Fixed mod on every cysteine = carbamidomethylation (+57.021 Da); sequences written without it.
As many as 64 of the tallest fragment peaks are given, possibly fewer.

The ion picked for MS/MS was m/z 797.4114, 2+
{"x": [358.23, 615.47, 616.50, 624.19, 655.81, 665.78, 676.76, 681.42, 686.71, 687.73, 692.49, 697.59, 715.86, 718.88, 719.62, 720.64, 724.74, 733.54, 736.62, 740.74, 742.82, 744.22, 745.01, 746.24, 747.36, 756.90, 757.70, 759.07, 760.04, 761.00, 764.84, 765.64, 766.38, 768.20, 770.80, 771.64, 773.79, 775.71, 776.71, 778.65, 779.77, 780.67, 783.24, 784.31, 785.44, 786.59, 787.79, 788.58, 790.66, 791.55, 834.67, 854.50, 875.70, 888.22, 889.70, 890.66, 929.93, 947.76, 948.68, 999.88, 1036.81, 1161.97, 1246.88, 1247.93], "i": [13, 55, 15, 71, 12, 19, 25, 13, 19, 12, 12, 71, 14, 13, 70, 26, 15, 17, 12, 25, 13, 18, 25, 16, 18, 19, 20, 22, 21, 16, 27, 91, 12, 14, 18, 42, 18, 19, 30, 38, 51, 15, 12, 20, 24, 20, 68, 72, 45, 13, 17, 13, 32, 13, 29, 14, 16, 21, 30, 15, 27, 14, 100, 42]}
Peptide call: ISM[Oxidation]PIM[Oxidation]VAPTAFQR
ID confidence: 0.98
Mass error: +1.7 ppm
Explained intensity: 35%
Bond coverage: 6 of 13
Species: Selaginella moellendorffii
Peak assignments: y6 = 719.62, y7 = 790.66, y8 = 889.70, y9 = 1036.81, y11 = 1246.88, y11^2 = 624.19, y12^2 = 697.59, b8 = 875.70, precursor-H2O^2 = 788.58, y6+i = 720.64, y7+i = 791.55, y8+i = 890.66, y11+i = 1247.93

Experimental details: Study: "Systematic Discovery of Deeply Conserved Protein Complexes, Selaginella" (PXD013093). Organism(s): Selaginella moellendorffii. Experimental condition: run type: fraction series; material: green tissue; extract: native protein extract, size exclusion chromatography; fraction: SEC fraction 30. Digested with trypsin. Acquisition was done on Orbitrap Fusion Lumos. Fragment tolerance: 0.5 m/z.